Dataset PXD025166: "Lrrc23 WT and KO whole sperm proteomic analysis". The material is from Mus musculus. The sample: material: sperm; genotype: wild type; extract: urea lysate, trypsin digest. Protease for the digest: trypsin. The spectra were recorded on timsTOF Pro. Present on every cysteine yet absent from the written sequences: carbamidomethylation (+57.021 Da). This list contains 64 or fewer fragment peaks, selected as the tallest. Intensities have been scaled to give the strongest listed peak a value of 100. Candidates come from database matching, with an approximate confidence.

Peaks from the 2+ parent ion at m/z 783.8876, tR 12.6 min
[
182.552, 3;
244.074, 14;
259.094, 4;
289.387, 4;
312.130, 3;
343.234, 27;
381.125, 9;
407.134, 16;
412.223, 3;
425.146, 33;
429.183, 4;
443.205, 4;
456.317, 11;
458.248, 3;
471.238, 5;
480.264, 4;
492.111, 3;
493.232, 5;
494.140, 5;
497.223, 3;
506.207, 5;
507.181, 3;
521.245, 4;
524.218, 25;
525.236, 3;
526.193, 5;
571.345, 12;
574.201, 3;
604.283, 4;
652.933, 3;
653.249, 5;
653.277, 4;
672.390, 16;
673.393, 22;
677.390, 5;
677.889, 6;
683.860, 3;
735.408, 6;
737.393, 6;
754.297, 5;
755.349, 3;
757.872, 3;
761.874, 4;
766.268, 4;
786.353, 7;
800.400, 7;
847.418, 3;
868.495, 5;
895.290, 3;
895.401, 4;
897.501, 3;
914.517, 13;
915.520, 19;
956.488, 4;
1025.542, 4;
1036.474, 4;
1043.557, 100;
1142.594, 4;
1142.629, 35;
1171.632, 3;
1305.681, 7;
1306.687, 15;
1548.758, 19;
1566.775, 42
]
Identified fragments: 343.234 y3 +PVK, 456.317 y4 +L, 571.345 y5 +D, 672.390 y6 +T, 914.517 y8 +EI, 1043.557 y9 +E, 1142.629 y10 +V, 1305.681 y11 +Y, 425.146 b3 +CTY, 524.218 b4 +V, 653.249 b5 +E, 897.501 y8-NH3, 1025.542 y9-H2O, 244.074 b2-H2O, 407.134 b3-H2O, 506.207 b4-H2O, 1566.775 prec, 259.094 int. EE
Proposed peptide: CTYVEEITDLPVK (confidence 0.99)
Molecular formula: C69H111N15O24S | Theoretical neutral mass: 1565.7647 Da | Precursor mass error: -2.6 ppm | Explained intensity: 60% | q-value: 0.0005 | From protein: 26S proteasome non-ATPase regulatory subunit 12 (Psmd12, Q9D8W5) | Protein positions: 109-121 | Termini: one end was not made by the enzyme